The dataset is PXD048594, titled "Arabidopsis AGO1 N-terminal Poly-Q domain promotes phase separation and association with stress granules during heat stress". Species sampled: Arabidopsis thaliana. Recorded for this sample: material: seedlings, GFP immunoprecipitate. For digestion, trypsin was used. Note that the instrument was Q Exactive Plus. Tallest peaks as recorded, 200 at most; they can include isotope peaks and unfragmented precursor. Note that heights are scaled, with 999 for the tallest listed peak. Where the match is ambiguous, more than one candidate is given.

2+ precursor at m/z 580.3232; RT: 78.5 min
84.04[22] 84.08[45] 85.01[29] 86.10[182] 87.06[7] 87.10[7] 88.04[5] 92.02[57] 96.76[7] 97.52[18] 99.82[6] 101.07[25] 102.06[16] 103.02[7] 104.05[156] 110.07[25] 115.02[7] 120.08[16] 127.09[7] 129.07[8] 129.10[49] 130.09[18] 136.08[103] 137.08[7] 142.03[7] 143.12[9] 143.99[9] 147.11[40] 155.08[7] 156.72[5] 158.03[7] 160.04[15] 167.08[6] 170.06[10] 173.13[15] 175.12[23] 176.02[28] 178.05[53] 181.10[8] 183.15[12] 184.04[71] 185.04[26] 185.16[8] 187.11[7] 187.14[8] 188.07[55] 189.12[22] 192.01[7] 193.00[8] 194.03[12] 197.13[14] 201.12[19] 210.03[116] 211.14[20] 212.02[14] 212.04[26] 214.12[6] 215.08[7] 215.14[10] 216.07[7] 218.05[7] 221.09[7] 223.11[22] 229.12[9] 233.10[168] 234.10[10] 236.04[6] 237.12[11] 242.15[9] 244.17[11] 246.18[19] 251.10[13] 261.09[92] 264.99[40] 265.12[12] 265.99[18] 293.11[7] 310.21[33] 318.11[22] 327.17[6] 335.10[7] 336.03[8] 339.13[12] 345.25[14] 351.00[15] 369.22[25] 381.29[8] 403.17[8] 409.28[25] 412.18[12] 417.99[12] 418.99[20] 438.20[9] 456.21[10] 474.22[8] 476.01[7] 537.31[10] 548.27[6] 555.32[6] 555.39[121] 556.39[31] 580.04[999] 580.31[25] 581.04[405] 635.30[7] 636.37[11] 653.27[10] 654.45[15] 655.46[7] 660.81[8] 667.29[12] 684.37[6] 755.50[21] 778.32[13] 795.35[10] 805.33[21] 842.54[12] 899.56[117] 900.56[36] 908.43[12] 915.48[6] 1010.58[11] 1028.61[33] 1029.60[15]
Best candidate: MEGSTVPLVVK [99%]
PTMs: none; Molecular formula: C51H90N12O16S; Monoisotopic mass: 1158.6318 Da; Error: +0.0 ppm; Share of listed intensity explained: 33%; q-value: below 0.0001; Observed mass: 1158.632 Da; Order not fixed by the main ion series: P7-L8
Marked peaks: imm E-H2O (84.04), imm K-NH3 (84.08), imm L/I (86.10), imm L/I M+1 (87.10), imm E (102.06), imm M (104.05), y1-H2O (129.10), y1-NH3 (130.09), y1 (147.11), internal TV-CO (173.13), internal PL-CO (183.15), internal VP (197.13), internal TV (201.12), internal PL (211.14), a2 (233.10), a2 M+1 (234.10), y2 (246.18), b2 (261.09), internal VPL (310.21), b3 (318.11), y3 (345.25), internal VPLV (409.28), y5 (555.39), y5 M+1 (556.39), y6 (654.45), y7 (755.50), y9 (899.56), y9 M+1 (900.56), y10-H2O (1010.58), y10 (1028.61)